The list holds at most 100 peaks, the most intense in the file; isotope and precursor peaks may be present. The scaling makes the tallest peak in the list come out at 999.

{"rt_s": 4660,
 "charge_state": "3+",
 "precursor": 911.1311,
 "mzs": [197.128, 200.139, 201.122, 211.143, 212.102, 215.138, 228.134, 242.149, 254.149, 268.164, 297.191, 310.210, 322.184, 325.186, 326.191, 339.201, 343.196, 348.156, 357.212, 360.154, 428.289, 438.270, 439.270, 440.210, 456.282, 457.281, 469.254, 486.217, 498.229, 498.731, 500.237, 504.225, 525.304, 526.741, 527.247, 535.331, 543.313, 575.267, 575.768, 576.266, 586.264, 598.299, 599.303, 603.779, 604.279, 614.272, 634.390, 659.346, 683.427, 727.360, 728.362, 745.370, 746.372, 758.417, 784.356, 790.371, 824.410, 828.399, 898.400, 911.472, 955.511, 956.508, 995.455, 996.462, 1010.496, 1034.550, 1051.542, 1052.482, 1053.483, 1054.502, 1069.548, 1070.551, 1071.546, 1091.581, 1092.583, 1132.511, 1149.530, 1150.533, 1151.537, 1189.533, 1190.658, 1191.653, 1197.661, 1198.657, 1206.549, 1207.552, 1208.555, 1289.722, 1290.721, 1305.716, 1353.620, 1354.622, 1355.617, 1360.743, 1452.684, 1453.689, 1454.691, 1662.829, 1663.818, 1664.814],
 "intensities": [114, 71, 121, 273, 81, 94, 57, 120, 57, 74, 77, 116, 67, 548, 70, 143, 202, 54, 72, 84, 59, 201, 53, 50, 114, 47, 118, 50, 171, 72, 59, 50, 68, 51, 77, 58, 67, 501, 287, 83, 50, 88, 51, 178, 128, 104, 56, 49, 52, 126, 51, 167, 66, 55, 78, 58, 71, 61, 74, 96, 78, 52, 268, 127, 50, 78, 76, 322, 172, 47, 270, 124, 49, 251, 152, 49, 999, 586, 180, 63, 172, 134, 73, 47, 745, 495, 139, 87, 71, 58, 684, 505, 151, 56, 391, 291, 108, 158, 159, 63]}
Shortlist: {"AAVTLSSDPINPIVFGPGPNE[Carbamidomethyl]EFFR": "good, 85%", "another sequence or form": "speculative, 15%"}
PTMs: carbamidomethylation on E21
Elemental formula: C125H187N31O38
Precursor mass error: +2.2 ppm
Cleavages seen: 18 of 24
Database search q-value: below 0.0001
Protein match: Uncharacterized protein (PHATRDRAFT_44488, B7FUA4)
Location: 322-346
Precursor neutral mass: 2730.371 Da
Order taken from the database: A1-V3, S7-D8, P9-I10, P12-I13, F24-R25
Assignments:
197.128 → int(TL-H2O)
200.139 → int(IN-CO)
201.122 → int(VT)
211.143 → int(PI)
212.102 → int(NP)
215.138 → int(TL)
228.134 → int(IN)
242.149 → b_3
310.210 → int(PIV)
322.184 → y_2
325.186 → b_4-H2O
326.191 → b_4-H2O isotope
343.196 → b_4
428.289 → a_5
438.270 → b_5-H2O
439.270 → b_5-H2O isotope
440.210 → int(DPIN)
456.282 → b_5
457.281 → int(PIVF)
469.254 → y_3
498.229 → y_7^2
498.731 → y_7^2 isotope
525.304 → b_6-H2O
526.741 → y_8^2
543.313 → b_6
575.267 → y_9^2
575.768 → y_9^2 isotope
576.266 → y_9^2 2nd isotope
598.299 → y_4
599.303 → y_4 isotope
603.779 → y_10^2
604.279 → y_10^2 isotope
634.390 → int(PINPIV)
727.360 → b_8-H2O
728.362 → b_8-H2O isotope
745.370 → b_8
746.372 → b_8 isotope
784.356 → y_5
824.410 → b_9-H2O
898.400 → y_6
955.511 → b_10
956.508 → b_10 isotope
995.455 → y_7
996.462 → y_7 isotope
1051.542 → b_11-H2O
1052.482 → y_8
1053.483 → y_8 isotope
1069.548 → b_11
1070.551 → b_11 isotope
1071.546 → b_11 2nd isotope
1132.511 → y_9-NH3
1149.530 → y_9
1150.533 → y_9 isotope
1151.537 → y_9 2nd isotope
1189.533 → y_10-NH3
1206.549 → y_10
1207.552 → y_10 isotope
1208.555 → y_10 2nd isotope
1353.620 → y_11
1354.622 → y_11 isotope
1355.617 → y_11 2nd isotope
1360.743 → b_14-H2O
1452.684 → y_12
1453.689 → y_12 isotope
1454.691 → y_12 2nd isotope
1662.829 → y_14

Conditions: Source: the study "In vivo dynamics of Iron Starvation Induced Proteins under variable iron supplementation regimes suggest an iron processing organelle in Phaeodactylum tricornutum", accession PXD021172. Organism(s): Phaeodactylum tricornutum. Sample details: material: cells. Protease: trypsin. Which instrument? Q Exactive Plus.